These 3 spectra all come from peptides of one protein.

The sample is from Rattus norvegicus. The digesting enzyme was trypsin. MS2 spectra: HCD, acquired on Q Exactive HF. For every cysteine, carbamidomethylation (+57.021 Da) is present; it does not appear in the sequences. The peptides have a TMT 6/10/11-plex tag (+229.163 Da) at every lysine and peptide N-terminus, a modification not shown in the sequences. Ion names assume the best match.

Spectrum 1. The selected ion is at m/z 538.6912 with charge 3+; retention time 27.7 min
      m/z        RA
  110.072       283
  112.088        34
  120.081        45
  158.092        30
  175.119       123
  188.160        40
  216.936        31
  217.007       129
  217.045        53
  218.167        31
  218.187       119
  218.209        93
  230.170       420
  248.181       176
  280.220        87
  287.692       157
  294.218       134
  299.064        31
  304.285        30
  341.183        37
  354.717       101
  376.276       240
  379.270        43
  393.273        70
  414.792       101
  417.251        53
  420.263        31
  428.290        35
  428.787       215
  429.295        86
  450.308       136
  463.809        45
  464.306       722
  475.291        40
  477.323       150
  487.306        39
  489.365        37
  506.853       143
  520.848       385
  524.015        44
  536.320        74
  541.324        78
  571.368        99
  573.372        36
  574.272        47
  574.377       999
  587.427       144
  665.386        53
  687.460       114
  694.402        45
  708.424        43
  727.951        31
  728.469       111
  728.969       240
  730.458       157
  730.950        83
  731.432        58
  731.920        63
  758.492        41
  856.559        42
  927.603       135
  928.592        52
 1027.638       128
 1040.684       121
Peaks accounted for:
| m/z | ion |
|---|---|
| 376.28 | y1 +K |
| 477.32 | y2 +T |
| 574.38 | y3 +P |
| 287.69 | y3++ |
| 687.46 | y4 +L |
| 758.49 | y5 +A |
| 1027.64 | y8 +PTA |
| 587.43 | b1 +K |
| 294.22 | b1++ |
| 393.27 | b3++ +PT |
| 856.56 | b4 +A |
| 428.79 | b4++ |
| 927.60 | b5 +A |
| 464.31 | b5++ |
| 1040.68 | b6 +L |
| 520.85 | b6++ |
| 341.18 | int(PTAA) |
| 230.17 | cleaved tag |
Possible peptides:
#1 KPTAALPTK, confident

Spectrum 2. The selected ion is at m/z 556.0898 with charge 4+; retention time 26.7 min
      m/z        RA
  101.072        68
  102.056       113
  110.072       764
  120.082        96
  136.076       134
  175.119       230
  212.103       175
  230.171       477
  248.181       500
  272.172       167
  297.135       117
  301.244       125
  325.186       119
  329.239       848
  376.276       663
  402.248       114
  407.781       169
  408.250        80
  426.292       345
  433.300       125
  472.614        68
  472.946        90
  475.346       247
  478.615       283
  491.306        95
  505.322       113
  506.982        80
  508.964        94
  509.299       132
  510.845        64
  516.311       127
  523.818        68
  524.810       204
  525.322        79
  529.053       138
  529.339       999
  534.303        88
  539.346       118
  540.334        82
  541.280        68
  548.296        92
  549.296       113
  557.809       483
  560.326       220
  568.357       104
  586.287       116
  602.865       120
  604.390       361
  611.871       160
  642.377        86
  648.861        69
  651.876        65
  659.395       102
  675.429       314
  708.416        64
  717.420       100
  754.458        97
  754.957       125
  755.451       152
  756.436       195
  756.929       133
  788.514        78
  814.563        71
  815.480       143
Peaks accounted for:
| m/z | ion |
|---|---|
| 376.28 | y1 +K |
| 475.35 | y2 +V |
| 604.39 | y3 +E |
| 675.43 | y4 +A |
| 788.51 | y5 +L |
| 814.56 | b4 |
| 407.78 | b4++ |
| 568.36 | b7++ +PHS |
| 611.87 | b8++ +S |
| 408.25 | b8+++ |
| 717.42 | b10++ +PN |
| 478.62 | b10+++ |
| 516.31 | b11+++ +L |
| 491.31 | y7-H2O++ |
| 602.87 | b8-H2O++ |
| 651.88 | b9-NH3++ |
| 708.42 | b10-H2O++ |
| 325.19 | int(PNL) |
| 102.06 | imm E |
| 110.07 | imm H |
| 230.17 | cleaved tag |
Possible peptides:
#1 KGAVPHSSPNLAEVK, confident

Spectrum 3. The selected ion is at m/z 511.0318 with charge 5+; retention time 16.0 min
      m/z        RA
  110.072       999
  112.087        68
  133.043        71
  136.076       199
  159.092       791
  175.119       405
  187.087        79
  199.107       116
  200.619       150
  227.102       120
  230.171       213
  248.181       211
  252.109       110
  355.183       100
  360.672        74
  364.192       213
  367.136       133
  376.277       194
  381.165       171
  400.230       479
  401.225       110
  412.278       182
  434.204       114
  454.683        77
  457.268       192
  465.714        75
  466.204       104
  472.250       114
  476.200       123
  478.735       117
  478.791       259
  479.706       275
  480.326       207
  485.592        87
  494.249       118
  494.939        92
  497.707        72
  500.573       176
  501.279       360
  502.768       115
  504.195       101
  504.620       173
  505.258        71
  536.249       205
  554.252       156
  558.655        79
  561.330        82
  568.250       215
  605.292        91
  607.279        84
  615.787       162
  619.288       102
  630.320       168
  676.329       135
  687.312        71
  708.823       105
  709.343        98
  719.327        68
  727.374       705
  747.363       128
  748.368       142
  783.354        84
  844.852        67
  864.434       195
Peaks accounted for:
| m/z | ion |
|---|---|
| 175.12 | y1 +R |
| 400.23 | y3 +PQ |
| 200.62 | y3++ |
| 501.28 | y4 +T |
| 630.32 | y5 +E |
| 727.37 | y6 +P |
| 364.19 | y6++ |
| 864.43 | y7 +H |
| 615.79 | y10++ +DNH |
| 708.82 | y11++ +W |
| 454.68 | b5++ |
| 568.25 | b7++ +NL |
| 355.18 | y6-H2O++ |
| 199.11 | int(TP) |
| 227.10 | int(PE) |
| 252.11 | int(NH) |
| 367.14 | int(DNH) |
| 504.20 | int(DNHH) |
| 110.07 | imm H |
| 112.09 | imm R-NH3 |
| 133.04 | imm C(cam) |
| 159.09 | imm W |
| 230.17 | cleaved tag |
Possible peptides:
#1 M(ox)M(ox)SHCNLWDNHHPETPQR, confident
Probably mixed in: SAGCAAYM(ox)APER, 3+, precursor 510.24. Ions: y4 472.25, b4 605.29, y5 619.29, b5 676.33, b6 747.36

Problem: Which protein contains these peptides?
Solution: Protein deacetylase HDAC6 (Hdac6, A0A8I6GM68).

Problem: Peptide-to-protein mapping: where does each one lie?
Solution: KGAVPHSSPNLAEVK (36-50), MMSHCNLWDNHHPETPQR (519-536), KPTAALPTK (911-919).

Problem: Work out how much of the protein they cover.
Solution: 4% of the sequence (42 out of 1183 residues).